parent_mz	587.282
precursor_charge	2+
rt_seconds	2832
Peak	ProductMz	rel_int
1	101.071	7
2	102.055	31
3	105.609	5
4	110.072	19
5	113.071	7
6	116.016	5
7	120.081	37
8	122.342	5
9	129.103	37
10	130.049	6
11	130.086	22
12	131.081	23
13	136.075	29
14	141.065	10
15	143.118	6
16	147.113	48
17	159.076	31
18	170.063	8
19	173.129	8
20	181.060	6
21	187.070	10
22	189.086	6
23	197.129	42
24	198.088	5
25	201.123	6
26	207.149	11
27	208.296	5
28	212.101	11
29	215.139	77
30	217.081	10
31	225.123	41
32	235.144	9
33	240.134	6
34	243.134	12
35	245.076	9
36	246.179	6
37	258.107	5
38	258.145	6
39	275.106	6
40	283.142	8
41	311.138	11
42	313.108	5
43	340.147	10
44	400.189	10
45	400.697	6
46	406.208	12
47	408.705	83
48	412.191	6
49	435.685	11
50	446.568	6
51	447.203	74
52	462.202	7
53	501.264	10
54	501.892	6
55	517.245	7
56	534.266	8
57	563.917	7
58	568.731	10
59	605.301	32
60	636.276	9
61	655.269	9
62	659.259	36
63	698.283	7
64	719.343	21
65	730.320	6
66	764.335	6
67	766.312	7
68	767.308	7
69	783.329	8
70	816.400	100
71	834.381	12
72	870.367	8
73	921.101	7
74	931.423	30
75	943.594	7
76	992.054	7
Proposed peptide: EIDPNAQC(+57.02)VK
Match probability: 0.99
Mods: carbamidomethylation on C8 | Cleavages seen: 8 of 9 | Measured neutral mass: 1172.549 Da
What each peak is:
816.400,y7
408.705,y7++
215.139,a2
147.113,y1
225.123,b2-H2O
129.103,y1-H2O
605.301,y5
102.055,a1
931.423,y8
130.086,y1-NH3
719.343,y6
243.134,b2
406.208,y3
212.101,PN internal
340.147,b3-H2O
400.189,y7-NH3++
534.266,y4
101.071,imm. Q
517.245,y4-NH3
246.179,y2

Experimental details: Species sampled: Homo sapiens. Recorded for this sample: material: colorectal tissue, microdissected cells (FFPE); clinical group: adenoma. The peptide ions were fragmented by HCD.